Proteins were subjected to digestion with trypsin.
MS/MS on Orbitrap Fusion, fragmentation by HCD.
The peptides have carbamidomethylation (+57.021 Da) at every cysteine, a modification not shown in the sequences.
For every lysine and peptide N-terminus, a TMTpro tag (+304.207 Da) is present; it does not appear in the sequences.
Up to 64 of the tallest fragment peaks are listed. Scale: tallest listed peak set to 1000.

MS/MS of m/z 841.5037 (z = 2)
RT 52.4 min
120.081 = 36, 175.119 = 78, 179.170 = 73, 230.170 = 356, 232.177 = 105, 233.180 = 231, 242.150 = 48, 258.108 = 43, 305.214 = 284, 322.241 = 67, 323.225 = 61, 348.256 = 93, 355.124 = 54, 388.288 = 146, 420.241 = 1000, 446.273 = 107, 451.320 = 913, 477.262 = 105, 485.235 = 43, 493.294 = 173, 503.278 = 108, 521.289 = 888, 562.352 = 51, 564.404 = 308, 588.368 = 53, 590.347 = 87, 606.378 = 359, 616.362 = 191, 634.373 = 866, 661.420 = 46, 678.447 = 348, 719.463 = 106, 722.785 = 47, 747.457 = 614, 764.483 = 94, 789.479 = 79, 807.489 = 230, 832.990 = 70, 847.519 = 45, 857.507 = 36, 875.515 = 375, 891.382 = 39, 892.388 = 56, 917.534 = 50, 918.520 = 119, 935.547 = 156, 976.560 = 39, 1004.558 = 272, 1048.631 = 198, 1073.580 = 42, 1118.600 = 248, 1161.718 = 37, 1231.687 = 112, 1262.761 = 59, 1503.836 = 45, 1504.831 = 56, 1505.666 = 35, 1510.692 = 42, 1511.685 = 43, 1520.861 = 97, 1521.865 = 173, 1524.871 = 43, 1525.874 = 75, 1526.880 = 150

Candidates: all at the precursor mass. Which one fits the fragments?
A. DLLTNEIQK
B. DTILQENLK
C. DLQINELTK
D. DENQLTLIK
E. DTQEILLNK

B. Matches (b and y ions) = 6 for A, 16 for B, 4 for C, 6 for D and 8 for E.

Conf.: 0.99
Ion assignments: 420.241 is b1+ | 451.320 is y1+ | 521.289 is b2+ | 634.373 is b3+ | 747.457 is b4+ | 875.515 is b5+ | 606.378 is a3+ | 678.447 is y3+ | 564.404 is y2+ | 305.214 is cleaved tag | 1004.558 is b6+ | 1118.600 is b7+ | 807.489 is y4+ | 1048.631 is y6+ | 616.362 is b3-H2O+ | 493.294 is a2+ | 935.547 is y5+ | 918.520 is y5-NH3+ | 1231.687 is b8+ | 503.278 is b2-H2O+ | 719.463 is a4+ | 789.479 is y4-H2O+ | 832.990 is prec-NH3++ | 1262.761 is y8+ | 917.534 is y5-H2O+ | 242.150 is internal-LQ | 661.420 is y3-NH3+ | 847.519 is a5+ | 258.108 is internal-QE | 485.235 is internal-LQEN | 976.560 is a6+ | 1161.718 is y7+ | 857.507 is b5-H2O+